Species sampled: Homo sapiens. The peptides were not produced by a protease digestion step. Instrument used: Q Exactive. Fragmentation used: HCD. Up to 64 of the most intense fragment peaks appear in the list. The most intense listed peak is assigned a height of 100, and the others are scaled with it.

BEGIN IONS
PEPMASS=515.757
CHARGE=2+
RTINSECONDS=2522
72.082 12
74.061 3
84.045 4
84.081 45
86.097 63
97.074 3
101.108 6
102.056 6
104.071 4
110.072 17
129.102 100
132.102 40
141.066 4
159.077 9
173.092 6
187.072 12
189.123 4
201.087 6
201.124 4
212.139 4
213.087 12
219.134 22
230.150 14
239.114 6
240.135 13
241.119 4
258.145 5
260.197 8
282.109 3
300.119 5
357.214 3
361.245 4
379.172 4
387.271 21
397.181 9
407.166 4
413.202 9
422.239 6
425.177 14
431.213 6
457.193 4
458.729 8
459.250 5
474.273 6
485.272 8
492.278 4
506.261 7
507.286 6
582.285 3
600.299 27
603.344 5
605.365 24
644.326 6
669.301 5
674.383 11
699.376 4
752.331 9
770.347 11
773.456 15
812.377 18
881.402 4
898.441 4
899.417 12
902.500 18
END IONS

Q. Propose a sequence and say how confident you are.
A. KEQVDPDSL (prob. 98%)

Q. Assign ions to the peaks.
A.
72.082 → imm. V
84.045 → imm. E-H2O
84.081 → imm. K-NH3
86.097 → imm. L/I
101.108 → a1
102.056 → imm. E
132.102 → y1
201.124 → y2-H2O
219.134 → y2
230.150 → a2
240.135 → b2-H2O
241.119 → b2-NH3
258.145 → b2
282.109 → int PDS-H2O
300.119 → int PDS
413.202 → y4-H2O
431.213 → y4
485.272 → b4
582.285 → b5-H2O
600.299 → b5
812.377 → b7
881.402 → b8-H2O
899.417 → b8
Probable co-eluting peptide: GETHPFTKL/2 at m/z 515.27, with b2 187.072, y2 260.197, y3 361.245, b4 425.177, y5 605.365, b6 669.301, b7 770.347, b8 898.441